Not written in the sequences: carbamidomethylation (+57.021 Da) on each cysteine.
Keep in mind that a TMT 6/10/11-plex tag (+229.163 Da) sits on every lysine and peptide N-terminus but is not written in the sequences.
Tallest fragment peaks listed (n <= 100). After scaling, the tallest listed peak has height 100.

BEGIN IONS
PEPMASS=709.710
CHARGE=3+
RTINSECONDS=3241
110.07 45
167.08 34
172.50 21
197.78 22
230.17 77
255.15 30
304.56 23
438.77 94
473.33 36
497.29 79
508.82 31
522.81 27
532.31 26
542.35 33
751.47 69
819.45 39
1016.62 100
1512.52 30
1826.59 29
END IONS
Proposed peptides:
* RPGPAAPPAPS[Phospho]PGPAPGAPR 60%
Neutral mass: 2126.108 Da
Identified fragments: 230.17 is whole tag | 255.15 is y_2-NH3 | 438.77 is b_7²⁺ | 497.29 is y_5 | 522.81 is b_9²⁺ | 819.45 is y_9

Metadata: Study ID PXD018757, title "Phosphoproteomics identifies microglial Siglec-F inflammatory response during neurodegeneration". Organism: Mus musculus. Recorded for this sample: method: TMT labelled, phosphopeptide enrichment, LC-MS/MS. For digestion, trypsin was used. Peptides were fragmented with HCD.